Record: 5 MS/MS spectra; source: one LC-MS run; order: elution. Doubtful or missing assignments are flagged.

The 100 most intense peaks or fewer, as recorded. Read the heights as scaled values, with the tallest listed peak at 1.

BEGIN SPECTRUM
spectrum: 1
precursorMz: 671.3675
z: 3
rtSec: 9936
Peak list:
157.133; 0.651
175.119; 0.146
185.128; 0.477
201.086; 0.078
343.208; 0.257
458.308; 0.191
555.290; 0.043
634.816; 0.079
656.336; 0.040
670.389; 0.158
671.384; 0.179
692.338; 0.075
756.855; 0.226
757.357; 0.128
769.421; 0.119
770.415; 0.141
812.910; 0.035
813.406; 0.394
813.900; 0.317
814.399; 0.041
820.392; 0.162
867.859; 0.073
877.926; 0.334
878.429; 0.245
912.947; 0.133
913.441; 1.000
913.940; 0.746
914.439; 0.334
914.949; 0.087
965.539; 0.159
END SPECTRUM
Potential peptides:
1. LAVAYEISQAPVITPDPAR as its M+1 isotope [0.90]
Annotated peaks: 157.133 a2, 185.128 b2, 343.208 y3, 965.539 y9, 175.119 y1, 769.421 y7, 555.290 y5, 656.336 y6

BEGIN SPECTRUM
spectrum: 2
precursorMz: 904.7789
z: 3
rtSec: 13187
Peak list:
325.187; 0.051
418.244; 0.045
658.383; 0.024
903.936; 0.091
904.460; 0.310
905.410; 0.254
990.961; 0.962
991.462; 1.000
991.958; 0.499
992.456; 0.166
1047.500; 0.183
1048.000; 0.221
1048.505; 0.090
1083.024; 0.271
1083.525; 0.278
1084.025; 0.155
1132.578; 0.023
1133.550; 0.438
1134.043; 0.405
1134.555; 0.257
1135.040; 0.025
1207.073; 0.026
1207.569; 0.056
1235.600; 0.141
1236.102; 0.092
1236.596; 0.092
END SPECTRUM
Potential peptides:
1. AGLGFTALPSMFC(+57.02)EEELERGELVR as its M+1 isotope [0.90]
Annotated peaks: 991.462 y16++ 13C, 990.961 y16++, 991.958 y16++ 13C2, 1133.550 y19++, 1134.043 y19++ 13C, 1083.525 y18++ 13C, 1083.024 y18++, 1048.000 y17++ 13C, 1047.500 y17++, 992.456 y16++ 13C3, 1084.025 y18++ 13C2, 1235.600 y21++, 1236.596 y21++ 13C2, 1236.102 y21++ 13C, 1048.505 y17++ 13C2, 1207.569 y20++ 13C, 1207.073 y20++

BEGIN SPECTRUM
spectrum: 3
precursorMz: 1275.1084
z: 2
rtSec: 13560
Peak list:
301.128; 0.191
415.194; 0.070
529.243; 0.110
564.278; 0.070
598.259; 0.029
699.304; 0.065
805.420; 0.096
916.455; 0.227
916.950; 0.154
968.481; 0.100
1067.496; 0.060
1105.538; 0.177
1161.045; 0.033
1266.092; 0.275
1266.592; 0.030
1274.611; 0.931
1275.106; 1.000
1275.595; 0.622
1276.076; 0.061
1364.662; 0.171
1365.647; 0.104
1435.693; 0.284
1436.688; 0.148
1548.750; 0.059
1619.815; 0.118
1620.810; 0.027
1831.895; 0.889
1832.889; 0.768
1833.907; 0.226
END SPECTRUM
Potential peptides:
1. DIWNSTPDALASTAHYLQSSGWK as its M+1 isotope [0.99]
Annotated peaks: 1275.106 parent++ 13C, 1274.611 parent++, 1831.895 y17, 1832.889 y17 13C, 1435.693 y13, 1266.092 parent-NH3++, 916.455 y17++, 1833.907 y17 13C2, 301.128 internal-WN, 1105.538 y9, 1364.662 y12, 916.950 y17++ 13C, 1436.688 y13 13C, 1619.815 y15, 529.243 b4, 968.481 y8, 805.420 y7, 564.278 y5, 415.194 b3, 699.304 b6-H2O, 1067.496 y20++, 1266.592 parent-NH3++ 13C, 598.259 b5-H2O, 1620.810 y15 13C

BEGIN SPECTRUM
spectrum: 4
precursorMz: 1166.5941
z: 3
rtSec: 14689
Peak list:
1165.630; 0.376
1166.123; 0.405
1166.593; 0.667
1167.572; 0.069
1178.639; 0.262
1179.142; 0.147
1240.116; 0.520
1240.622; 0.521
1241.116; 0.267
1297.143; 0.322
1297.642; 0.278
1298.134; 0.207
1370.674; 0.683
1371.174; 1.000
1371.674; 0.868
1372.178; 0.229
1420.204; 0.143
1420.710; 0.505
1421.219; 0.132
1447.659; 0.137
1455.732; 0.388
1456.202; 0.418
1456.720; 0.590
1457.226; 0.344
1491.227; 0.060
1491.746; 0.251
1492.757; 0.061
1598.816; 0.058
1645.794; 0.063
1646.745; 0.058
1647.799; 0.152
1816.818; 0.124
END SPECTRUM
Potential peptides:
1. VSINTAAVFNPEFVGEAADRFGSQC(+57.02)IVVAIDAK as its M+2 isotope [0.60]
2. something unlisted [0.40]
Annotated peaks: 1371.174 y25++ 13C, 1371.674 y25++ 13C2, 1370.674 y25++, 1240.622 y23++ 13C, 1240.116 y23++, 1420.710 y26++ 13C, 1455.732 y27++, 1297.143 y24++, 1297.642 y24++ 13C, 1241.116 y23++ 13C2, 1372.178 y25++ 13C3, 1298.134 y24++ 13C2, 1420.204 y26++, 1421.219 y26++ 13C2, 1491.227 y28++, 1598.816 y30++

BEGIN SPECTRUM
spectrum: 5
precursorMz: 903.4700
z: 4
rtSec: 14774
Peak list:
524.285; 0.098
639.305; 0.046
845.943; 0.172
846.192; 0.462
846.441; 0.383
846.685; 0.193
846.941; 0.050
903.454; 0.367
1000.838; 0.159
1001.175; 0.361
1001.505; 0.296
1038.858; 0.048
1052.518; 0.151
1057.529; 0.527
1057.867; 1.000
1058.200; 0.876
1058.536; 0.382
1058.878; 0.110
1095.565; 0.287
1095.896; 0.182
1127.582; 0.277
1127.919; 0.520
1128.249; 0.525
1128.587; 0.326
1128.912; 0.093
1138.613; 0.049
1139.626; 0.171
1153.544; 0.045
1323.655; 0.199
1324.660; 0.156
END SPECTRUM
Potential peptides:
1. LDPLGLWQRPAPVDLSINHYGLTNADLDTTFR as its M+2 isotope [0.85]
2. something unlisted [0.15]
Annotated peaks: 1057.867 y28+++ 13C, 1058.200 y28+++ 13C2, 1057.529 y28+++, 1128.249 y30+++ 13C2, 1127.919 y30+++ 13C, 846.192 y30++++ 13C, 846.441 y30++++ 13C2, 1058.536 y28+++ 13C3, 1001.175 y26+++ 13C, 1128.587 y30+++ 13C3, 1001.505 y26+++ 13C2, 1127.582 y30+++, 1323.655 y12, 846.685 y30++++ 13C3, 845.943 y30++++, 1000.838 y26+++, 1324.660 y12 13C, 1052.518 y9, 524.285 y4, 639.305 y5, 1153.544 y10

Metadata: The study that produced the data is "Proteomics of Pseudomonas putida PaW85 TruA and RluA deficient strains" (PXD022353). The sample material stems from Pseudomonas putida KT2440. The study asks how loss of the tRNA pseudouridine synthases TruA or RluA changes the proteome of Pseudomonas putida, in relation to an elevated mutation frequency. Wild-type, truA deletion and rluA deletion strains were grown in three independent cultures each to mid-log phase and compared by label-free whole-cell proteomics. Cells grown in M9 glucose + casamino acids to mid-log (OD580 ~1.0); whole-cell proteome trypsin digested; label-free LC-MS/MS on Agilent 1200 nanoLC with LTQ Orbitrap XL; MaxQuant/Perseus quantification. Protein cleavage by trypsin. Acquired on LTQ Orbitrap XL.